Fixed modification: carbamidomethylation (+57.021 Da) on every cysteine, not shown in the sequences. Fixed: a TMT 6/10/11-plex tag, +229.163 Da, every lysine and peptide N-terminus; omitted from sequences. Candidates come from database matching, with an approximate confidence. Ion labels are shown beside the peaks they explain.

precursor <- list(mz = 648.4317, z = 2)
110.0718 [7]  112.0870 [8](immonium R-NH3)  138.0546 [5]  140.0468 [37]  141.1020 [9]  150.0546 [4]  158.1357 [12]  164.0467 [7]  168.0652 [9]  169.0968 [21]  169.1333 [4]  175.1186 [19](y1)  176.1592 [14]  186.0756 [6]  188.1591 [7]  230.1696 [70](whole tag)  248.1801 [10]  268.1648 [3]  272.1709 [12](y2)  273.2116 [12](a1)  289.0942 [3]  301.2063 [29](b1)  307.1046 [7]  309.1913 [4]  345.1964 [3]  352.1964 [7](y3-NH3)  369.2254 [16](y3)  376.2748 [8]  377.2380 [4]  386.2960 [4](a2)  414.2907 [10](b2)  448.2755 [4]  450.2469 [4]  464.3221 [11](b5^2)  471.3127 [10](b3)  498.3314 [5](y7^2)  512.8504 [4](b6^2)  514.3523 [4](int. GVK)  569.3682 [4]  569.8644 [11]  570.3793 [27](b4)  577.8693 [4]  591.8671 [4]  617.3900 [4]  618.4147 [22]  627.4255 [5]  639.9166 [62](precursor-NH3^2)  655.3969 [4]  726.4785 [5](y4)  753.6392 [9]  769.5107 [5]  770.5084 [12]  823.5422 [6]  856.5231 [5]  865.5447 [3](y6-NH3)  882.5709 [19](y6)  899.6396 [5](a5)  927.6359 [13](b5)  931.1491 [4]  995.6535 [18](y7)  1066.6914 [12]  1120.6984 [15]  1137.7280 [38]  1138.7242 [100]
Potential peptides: {"AIGVKPPR": "99%"}
Chemical formula: C54[13C]8H108N14[15N]2O13 | Intensity explained: 45% | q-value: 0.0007 | Protein: vesicle-fusing ATPase (NEMVEDRAFT_v1g190325, A7SJ61) | Species: Nematostella vectensis | Observed mass: 1294.849 Da | Order not shown by the fragments: none

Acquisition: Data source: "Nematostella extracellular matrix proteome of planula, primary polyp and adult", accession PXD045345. Sample from Nematostella vectensis. The sample was digested using trypsin. MS/MS acquired on Q Exactive.